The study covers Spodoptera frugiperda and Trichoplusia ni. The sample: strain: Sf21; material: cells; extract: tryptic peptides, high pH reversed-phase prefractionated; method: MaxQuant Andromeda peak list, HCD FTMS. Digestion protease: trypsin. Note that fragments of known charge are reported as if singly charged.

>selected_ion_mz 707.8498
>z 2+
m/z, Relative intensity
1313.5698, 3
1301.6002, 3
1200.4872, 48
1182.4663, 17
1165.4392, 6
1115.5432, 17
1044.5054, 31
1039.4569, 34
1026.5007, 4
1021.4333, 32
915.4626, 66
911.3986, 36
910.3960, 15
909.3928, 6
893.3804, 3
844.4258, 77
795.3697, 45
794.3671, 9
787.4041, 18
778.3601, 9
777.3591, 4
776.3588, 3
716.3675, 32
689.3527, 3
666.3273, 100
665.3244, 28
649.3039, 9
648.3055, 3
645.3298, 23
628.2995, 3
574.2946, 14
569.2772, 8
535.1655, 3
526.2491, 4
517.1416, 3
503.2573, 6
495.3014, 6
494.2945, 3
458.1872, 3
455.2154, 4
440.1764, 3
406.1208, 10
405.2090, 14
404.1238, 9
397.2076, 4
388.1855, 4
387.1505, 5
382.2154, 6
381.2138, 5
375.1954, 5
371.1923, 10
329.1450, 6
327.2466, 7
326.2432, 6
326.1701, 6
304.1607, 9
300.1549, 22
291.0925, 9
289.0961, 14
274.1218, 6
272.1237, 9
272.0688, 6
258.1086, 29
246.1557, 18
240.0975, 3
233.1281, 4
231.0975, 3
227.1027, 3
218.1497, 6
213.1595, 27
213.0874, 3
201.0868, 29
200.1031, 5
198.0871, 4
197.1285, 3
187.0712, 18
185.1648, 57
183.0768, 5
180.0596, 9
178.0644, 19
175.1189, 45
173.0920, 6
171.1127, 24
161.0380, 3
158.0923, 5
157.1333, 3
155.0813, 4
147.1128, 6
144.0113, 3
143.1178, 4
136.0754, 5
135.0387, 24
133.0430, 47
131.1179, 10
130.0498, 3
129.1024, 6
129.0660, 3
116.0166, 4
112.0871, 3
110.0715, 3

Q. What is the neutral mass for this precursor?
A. 1413.685 Da, which is the difference m/z − 1.00728 multiplied by 2.

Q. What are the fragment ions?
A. {"y1 +R": 175.1189, "y2 +A": 246.1557, "y3 +E": 375.1954, "y4 +Q": 503.2573, "y5 +A": 574.2946, "y6 +A": 645.3298, "y7 +A": 716.3675, "y8 +A": 787.4041, "y9 +G": 844.4258, "y10 +A": 915.4626, "y11 +E": 1044.5054, "y12 +A": 1115.5432, "y14 +GE": 1301.6002, "b2 +LG": 171.1127, "b3 +E": 300.1549, "b4 +A": 371.1923, "y1-NH3": 158.0923, "y11-H2O": 1026.5007, "a2": 143.1178, "internal AGA": 200.1031, "internal GEA-H2O": 240.0975, "internal GEA": 258.1086, "internal AEA": 272.1237, "internal AQE": 329.1450, "internal GEAE": 387.1505, "imm. R-NH3": 112.0871}

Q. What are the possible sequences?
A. LGEAEAGAAAAQEAR (prob. 0.99)

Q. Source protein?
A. RNA polymerase-associated protein CTR9 homolog (LOC118276253, A0A9R0DES7, Spodoptera frugiperda), residues 794 to 808; it is shared, with other genes numbering 1.

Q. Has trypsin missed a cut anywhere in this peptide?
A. No.

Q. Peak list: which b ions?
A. b2, b3 and b4.

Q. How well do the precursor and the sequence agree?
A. A theoretical m/z of 707.8497 puts the error at +0.2 ppm.